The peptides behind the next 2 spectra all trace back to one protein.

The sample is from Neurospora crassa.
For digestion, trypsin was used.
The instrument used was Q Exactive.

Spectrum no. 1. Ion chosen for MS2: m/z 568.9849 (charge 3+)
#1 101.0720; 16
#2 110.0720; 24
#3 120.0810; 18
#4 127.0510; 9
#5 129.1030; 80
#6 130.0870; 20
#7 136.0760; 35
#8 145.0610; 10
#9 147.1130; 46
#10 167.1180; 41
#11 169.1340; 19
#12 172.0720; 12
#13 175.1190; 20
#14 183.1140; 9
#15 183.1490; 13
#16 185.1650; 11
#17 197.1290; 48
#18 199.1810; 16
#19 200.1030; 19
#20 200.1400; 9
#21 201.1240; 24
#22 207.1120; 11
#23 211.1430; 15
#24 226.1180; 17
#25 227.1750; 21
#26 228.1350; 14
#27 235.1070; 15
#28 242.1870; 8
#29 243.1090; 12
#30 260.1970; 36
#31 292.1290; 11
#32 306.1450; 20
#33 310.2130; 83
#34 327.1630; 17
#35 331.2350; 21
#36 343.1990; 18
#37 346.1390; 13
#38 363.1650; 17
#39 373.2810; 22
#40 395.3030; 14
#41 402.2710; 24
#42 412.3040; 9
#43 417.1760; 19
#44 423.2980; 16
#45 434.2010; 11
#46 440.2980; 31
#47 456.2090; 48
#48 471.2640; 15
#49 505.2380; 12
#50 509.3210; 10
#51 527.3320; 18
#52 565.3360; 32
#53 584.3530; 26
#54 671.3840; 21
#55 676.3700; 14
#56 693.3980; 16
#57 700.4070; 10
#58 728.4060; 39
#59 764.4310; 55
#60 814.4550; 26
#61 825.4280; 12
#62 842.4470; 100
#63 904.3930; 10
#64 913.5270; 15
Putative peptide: RVALSGSGNVAQYAALK
P(correct): 0.99
Peak assignments: 147.11 (y1), 260.20 (y2), 331.24 (y3), 402.27 (y4), 565.34 (y5), 693.40 (y6), 764.43 (y7), 440.30 (b4), 527.33 (b5), 584.35 (b6), 671.38 (b7), 728.41 (b8), 842.45 (b9), 471.26 (b10 2+), 129.10 (y1-H2O), 130.09 (y1-NH3), 242.19 (y2-H2O), 676.37 (y6-NH3), 120.08 (b2-NH3 2+), 509.32 (b5-H2O), 825.43 (b9-NH3), 412.30 (a4), 700.41 (a8), 814.46 (a9), 127.05 (int SG-H2O), 145.06 (int SG), 172.07 (int GN), 183.11 (int LS-H2O), 200.10 (int AQ), 201.12 (int LS), 207.11 (int YA-CO), 235.11 (int YA), 292.13 (int QY), 306.15 (int YAA), 363.17 (int AQY), 434.20 (int AQYA), 101.07 (imm Q), 136.08 (imm Y)

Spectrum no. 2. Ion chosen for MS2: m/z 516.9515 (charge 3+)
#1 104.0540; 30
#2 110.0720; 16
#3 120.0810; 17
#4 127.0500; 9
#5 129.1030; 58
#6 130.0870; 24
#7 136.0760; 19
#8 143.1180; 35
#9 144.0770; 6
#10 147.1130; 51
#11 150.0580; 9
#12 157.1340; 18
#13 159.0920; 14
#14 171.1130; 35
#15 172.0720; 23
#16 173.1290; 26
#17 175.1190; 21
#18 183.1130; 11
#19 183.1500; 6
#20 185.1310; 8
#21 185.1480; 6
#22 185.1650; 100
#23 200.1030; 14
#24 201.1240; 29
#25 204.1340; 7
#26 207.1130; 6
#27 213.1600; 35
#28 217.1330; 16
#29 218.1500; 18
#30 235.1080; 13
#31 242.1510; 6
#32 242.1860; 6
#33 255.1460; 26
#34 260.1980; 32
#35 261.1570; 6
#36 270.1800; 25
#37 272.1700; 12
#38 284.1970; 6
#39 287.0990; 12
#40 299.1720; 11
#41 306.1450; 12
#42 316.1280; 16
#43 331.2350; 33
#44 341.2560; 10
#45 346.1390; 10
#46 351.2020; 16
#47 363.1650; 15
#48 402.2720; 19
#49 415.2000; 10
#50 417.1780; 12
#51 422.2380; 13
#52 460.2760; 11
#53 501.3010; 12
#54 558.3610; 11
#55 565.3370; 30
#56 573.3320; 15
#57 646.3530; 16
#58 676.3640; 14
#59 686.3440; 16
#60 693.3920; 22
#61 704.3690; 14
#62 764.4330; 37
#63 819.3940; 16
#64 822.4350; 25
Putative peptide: VALSGSGNVAQYAALK
P(correct): 0.99
Peak assignments: 147.11 (y1), 260.20 (y2), 331.24 (y3), 402.27 (y4), 565.34 (y5), 693.39 (y6), 764.43 (y7), 171.11 (b2), 284.20 (b3), 686.34 (b8), 129.10 (y1-H2O), 130.09 (y1-NH3), 242.19 (y2-H2O), 676.36 (y6-NH3), 143.12 (a2), 299.17 (int VAQ), 306.15 (int YAA), 316.13 (int GSGN), 363.17 (int AQY), 136.08 (imm Y)

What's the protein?
NADP-specific glutamate dehydrogenase (gdh, P00369).

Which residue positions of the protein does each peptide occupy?
RVALSGSGNVAQYAALK (221-237), VALSGSGNVAQYAALK (222-237).

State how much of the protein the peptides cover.
17 of 454 residues, which is 4%.